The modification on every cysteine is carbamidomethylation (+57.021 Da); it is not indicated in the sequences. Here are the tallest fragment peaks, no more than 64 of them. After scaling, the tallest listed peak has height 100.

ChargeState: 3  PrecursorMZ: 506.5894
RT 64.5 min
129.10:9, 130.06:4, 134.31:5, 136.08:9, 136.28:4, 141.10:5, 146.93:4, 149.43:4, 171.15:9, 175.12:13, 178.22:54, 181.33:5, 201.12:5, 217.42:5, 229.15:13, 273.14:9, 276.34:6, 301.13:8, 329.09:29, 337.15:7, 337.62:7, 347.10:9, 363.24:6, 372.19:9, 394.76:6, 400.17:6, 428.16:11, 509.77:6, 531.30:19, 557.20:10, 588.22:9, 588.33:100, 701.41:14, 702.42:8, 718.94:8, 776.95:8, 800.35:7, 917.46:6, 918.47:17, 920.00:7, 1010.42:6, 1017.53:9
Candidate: EGCVEK(+114.04)IGGWLR
Assignment confidence: good
Not ruled out: none
PTMs: a diglycine remnant of ubiquitin on K6
Molecular formula: C65H104N20O20S
Monoisotopic mass: 1516.7456 Da
Precursor error: +0.5 ppm
Cleavages seen: 5 of 11
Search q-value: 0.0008
Residues the ladder does not order: E1-C3, V4-K6, G9-L11
Assignments:
y1+: 175.12
int(GGW): 301.13
b3-H2O+: 329.09
b3+: 347.10
int(EK(+114.04)): 372.19
b6-H2O++: 400.17
b4-H2O+: 428.16
y4+: 531.30
b5-H2O+: 557.20
y5+: 588.33
y6+: 701.41

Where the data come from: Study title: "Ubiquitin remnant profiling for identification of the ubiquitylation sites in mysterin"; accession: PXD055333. Taxonomy: Homo sapiens. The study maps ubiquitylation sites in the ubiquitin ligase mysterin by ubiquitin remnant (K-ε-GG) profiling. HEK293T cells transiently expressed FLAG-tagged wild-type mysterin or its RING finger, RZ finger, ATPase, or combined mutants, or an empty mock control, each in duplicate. Digestion: trypsin. The fragmentation method was HCD, and the measurements were made on Orbitrap Fusion Lumos.